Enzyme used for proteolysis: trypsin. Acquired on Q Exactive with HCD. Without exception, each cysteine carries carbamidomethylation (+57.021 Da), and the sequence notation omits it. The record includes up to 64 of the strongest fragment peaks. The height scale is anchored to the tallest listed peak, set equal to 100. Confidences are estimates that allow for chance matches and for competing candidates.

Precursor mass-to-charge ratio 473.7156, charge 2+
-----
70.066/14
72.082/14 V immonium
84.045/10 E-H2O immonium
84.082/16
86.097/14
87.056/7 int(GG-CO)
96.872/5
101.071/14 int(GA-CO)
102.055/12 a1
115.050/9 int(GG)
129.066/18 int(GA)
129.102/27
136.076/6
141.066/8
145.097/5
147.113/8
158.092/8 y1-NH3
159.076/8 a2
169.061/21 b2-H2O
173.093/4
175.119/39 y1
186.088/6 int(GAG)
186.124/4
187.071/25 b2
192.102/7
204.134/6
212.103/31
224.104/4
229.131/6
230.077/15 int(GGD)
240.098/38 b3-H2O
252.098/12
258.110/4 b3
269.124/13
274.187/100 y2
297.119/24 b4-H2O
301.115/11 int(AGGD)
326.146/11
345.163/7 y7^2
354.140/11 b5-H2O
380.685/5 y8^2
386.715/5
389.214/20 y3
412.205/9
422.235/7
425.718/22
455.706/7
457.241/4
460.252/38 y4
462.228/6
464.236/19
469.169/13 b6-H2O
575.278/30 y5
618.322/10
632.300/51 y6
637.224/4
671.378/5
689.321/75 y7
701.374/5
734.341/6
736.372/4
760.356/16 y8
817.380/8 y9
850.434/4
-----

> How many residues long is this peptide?
Its length is 10 residues.

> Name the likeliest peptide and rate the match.
EGAGGDADVR - 99%

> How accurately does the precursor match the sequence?
The m/z calculates to 473.7149, so the error is +1.5 ppm.

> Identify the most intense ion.
m/z 274.187 is assigned as y2, that is, the last 2 residues (VR), charge 1+.

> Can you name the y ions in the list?
y1, y2, y3, y4, y5, y6, y7, y8 and y9.